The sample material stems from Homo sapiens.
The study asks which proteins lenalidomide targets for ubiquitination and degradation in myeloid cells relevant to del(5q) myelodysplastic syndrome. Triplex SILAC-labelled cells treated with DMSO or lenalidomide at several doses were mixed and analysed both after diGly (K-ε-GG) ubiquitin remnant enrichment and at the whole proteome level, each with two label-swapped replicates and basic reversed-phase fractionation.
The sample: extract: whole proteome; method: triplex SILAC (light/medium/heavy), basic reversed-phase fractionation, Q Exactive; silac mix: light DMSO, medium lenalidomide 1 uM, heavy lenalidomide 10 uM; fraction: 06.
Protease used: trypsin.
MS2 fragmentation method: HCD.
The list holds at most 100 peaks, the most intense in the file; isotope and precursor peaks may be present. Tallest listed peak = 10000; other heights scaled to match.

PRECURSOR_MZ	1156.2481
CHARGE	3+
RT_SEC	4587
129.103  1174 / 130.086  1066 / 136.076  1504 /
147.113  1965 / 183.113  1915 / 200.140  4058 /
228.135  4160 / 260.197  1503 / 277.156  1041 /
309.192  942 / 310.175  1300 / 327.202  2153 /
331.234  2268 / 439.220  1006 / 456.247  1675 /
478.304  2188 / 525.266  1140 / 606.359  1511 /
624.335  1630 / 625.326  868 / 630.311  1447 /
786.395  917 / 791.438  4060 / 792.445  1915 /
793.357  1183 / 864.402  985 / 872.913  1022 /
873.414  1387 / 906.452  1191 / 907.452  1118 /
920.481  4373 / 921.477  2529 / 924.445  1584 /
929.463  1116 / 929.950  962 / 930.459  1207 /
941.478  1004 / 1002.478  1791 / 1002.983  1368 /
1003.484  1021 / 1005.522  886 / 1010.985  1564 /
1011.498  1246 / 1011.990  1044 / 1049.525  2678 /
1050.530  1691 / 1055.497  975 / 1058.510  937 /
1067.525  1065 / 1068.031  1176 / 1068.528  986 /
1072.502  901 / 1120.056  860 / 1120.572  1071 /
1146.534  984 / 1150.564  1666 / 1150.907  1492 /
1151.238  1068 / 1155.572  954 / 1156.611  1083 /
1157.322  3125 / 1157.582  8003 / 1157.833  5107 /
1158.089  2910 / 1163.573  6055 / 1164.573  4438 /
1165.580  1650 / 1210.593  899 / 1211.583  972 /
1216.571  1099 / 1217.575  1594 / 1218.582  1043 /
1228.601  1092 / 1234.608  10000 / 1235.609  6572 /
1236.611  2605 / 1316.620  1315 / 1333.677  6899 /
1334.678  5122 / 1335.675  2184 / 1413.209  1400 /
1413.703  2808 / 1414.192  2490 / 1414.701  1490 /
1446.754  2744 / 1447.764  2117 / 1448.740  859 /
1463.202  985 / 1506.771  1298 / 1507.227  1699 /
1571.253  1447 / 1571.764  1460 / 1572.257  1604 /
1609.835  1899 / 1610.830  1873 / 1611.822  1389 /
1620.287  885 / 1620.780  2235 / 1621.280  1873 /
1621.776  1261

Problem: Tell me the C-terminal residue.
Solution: That is lysine (K).

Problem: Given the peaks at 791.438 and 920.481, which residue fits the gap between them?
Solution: The gap equals 129.043 and corresponds to glutamate (E), which has a residue mass of 129.043.

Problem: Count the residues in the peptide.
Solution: Number of residues: 32.

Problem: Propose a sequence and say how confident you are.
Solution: QVVESVGNQMGVGKESDIYIVANEEGQQFALK - 0.99

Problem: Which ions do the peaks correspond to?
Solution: 129.103 (y1-H2O) | 130.086 (y1-NH3) | 136.076 (immonium Y) | 147.113 (y1) | 200.140 (a2) | 228.135 (b2) | 260.197 (y2) | 277.156 (IY internal) | 309.192 (b3-H2O) | 310.175 (b3-NH3) | 327.202 (b3) | 331.234 (y3) | 439.220 (b4-NH3) | 456.247 (b4) | 478.304 (y4) | 525.266 (y9 2+) | 606.359 (y5) | 624.335 (b6-H2O) | 625.326 (b6-NH3) | 791.438 (y7) | 792.445 (y7 M+1) | 864.402 (b17-NH3 2+) | 872.913 (b17 2+) | 873.414 (b17 2+ M+1) | 920.481 (y8) | 921.477 (y8 M+1) | 924.445 (b9-NH3) | 929.463 (b18 2+) | 941.478 (b9) | 1002.478 (b19-NH3 2+) | 1002.983 (b19-NH3 2+ M+1) | 1003.484 (b19-NH3 2+ M+2) | 1010.985 (b19 2+) | 1049.525 (y9) | 1050.530 (y9 M+1) | 1055.497 (b10-NH3) | 1058.510 (b20-H2O 2+) | 1067.525 (b20 2+) | 1068.031 (b20 2+ M+1) | 1068.528 (b20 2+ M+2) | 1072.502 (b10) | 1120.056 (y20 2+) | 1146.534 (y10-NH3) | 1150.564 (p-NH3 3+) | 1150.907 (p-NH3 3+ M+1) | 1151.238 (p-NH3 3+ M+2) | 1163.573 (y10) | 1164.573 (y10 M+1) | 1165.580 (y10 M+2) | 1210.593 (b12-H2O) | 1211.583 (b12-NH3) | 1217.575 (y11-NH3) | 1218.582 (y11-NH3 M+1) | 1228.601 (b12) | 1234.608 (y11) | 1235.609 (y11 M+1) | 1236.611 (y11 M+2) | 1333.677 (y12) | 1334.678 (y12 M+1) | 1335.675 (y12 M+2) | 1413.209 (y26 2+) | 1413.703 (b14) | 1414.701 (b14 M+1) | 1446.754 (y13) | 1447.764 (y13 M+1) | 1609.835 (y14) | 1610.830 (y14 M+1) | 1611.822 (y14 M+2) | 1620.287 (y30 2+) | 1620.780 (y30 2+ M+1) | 1621.280 (y30 2+ M+2) | 1621.776 (y30 2+ M+3)

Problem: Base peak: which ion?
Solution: mz=1234.608; ion=y11; description=the last 11 residues (ANEEGQQFALK), charge 1+

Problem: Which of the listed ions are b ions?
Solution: b2, b3, b4, b9, b10, b12, b14, b17, b18, b19 and b20.

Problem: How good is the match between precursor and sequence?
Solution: The error is +4.0 ppm relative to the theoretical m/z of 1156.2435.

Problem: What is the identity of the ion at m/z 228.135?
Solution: The peak at m/z 228.135 is the ion b2, which here means the first 2 residues (QV), charge 1+.